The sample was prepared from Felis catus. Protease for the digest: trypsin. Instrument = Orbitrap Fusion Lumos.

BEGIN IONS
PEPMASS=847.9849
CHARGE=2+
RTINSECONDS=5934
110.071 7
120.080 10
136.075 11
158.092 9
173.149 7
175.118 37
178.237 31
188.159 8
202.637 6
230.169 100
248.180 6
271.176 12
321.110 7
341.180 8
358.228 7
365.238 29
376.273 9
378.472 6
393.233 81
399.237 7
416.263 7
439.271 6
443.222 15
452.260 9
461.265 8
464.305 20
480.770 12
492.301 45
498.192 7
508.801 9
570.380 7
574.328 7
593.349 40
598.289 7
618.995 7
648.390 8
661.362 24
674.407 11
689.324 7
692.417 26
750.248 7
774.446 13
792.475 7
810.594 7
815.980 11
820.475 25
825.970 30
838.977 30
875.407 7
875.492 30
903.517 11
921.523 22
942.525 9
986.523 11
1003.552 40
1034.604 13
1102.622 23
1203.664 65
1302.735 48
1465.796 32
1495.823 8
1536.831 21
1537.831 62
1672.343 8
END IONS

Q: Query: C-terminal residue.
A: The residue is arginine (R).

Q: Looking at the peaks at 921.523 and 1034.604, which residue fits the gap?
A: That is a gap of 113.081, so it matches leucine or isoleucine (L/I) (residue mass 113.084).

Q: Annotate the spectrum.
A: 175.118 = y1 +R | 416.263 = y4 +GAL | 574.328 = y6 +GT | 661.362 = y7 +S | 774.446 = y8 +I | 875.492 = y9 +T | 1003.552 = y10 +Q | 1102.622 = y11 +V | 1203.664 = y12 +T | 1302.735 = y13 +V | 393.233 = b1 +(tmt)-Y | 492.301 = b2 +V | 593.349 = b3 +T | 692.417 = b4 +V | 820.475 = b5 +Q | 921.523 = b6 +T | 1034.604 = b7 +I | 158.092 = y1-17 | 271.176 = y2-17 | 399.237 = y4-17 | 986.523 = y10-17 | 674.407 = b4-18 | 903.517 = b6-18 | 365.238 = a1 | 464.305 = a2 | 792.475 = a5 | 838.977 = prec-18(2+) | 136.075 = immonium Y | 230.169 = intact tag

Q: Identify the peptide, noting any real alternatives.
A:
- (tmt)-YVTVQTISGTGALR | 0.99

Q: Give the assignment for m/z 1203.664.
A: m/z 1203.664 is assigned as y12, that is, the last 12 residues (TVQTISGTGALR), charge 1+.

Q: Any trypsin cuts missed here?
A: The peptide contains none.

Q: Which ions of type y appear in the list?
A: y1, y4, y6, y7, y8, y9, y10, y11, y12 and y13.